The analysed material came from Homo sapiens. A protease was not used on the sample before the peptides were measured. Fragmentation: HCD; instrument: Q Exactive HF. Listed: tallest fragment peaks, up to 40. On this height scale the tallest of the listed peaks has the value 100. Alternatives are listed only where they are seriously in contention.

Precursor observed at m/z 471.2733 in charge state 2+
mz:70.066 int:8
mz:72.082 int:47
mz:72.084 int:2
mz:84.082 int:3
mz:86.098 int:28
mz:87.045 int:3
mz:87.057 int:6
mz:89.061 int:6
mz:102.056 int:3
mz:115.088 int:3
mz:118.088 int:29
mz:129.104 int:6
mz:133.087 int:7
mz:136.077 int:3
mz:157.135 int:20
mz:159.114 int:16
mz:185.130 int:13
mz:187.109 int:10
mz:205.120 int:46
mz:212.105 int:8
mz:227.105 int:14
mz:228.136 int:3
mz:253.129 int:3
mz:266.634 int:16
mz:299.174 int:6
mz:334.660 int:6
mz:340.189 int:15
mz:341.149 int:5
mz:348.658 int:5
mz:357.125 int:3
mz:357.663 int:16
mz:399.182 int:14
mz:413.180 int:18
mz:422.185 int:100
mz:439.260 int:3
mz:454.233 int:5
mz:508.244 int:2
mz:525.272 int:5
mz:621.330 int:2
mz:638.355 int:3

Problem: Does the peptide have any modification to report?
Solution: None.

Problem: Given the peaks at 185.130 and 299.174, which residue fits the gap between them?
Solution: Spacing 114.044 -> asparagine (N), residue mass 114.043.

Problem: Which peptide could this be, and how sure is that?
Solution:
1. ALNPEIVSV (99%)

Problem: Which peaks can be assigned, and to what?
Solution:
immonium P: 70.066
immonium V: 72.082
immonium L/I: 86.098
immonium N: 87.057
immonium E: 102.056
y1+: 118.088
a2+: 157.135
b2+: 185.130
y2-H2O+: 187.109
y2+: 205.120
internal NP: 212.105
internal PE: 227.105
internal LN: 228.136
b3+: 299.174
internal PEI: 340.189
internal NPE: 341.149
internal PEIV: 439.260
internal LNPE: 454.233
b5-NH3+: 508.244
b5+: 525.272
b6-NH3+: 621.330
b6+: 638.355

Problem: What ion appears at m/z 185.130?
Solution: The peak at m/z 185.130 is b2+: the first 2 residues (AL), charge 1+.